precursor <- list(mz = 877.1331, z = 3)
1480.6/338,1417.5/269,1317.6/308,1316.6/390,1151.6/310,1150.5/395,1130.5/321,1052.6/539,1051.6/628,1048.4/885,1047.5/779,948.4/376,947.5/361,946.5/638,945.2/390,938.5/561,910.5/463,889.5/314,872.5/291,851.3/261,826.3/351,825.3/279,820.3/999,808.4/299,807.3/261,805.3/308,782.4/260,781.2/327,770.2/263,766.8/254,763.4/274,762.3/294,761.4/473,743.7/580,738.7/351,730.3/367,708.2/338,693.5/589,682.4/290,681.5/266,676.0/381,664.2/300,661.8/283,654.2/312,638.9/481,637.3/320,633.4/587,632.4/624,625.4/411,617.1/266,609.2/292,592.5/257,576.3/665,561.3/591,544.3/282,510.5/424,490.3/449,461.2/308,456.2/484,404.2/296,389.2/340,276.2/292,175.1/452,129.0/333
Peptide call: AAVKPQETLLVVDAM[Oxidation]TGQEAATLTR, high, 99%
Chemical formula: C112H193N31O39S; Theoretical neutral mass: 2628.3793 Da; Precursor error: -0.7 ppm; Cleavages seen: 16 of 24; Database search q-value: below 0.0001; Protein's organism: Trichodesmium erythraeum; Order not shown by the fragments: A1-K4, P5-T8, D13-M15
Marked peaks:
- 175.1: y1
- 276.2: y2
- 389.2: y3
- 490.3: y4
- 561.3: y5
- 632.4: y6
- 761.4: y7
- 889.5: y8
- 946.5: y9
- 1047.5: y10
- 1130.5: y21 2+
- 825.3: b8
- 938.5: b9
- 1051.6: b10
- 1150.5: b11
- 625.4: b12 2+
- 544.3: y5-NH3
- 807.3: b8-H2O
- 808.4: b8-NH3
- 404.2: b8-H2O 2+
- 762.3: y7 isotope
- 947.5: y9 isotope
- 1151.6: b11 isotope

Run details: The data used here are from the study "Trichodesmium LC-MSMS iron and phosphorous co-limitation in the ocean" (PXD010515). The sample was obtained from Trichodesmium erythraeum IMS101. Cleavage enzyme: trypsin. Data acquired on Orbitrap Fusion. The fragment scans are low resolution (about ±0.5 m/z).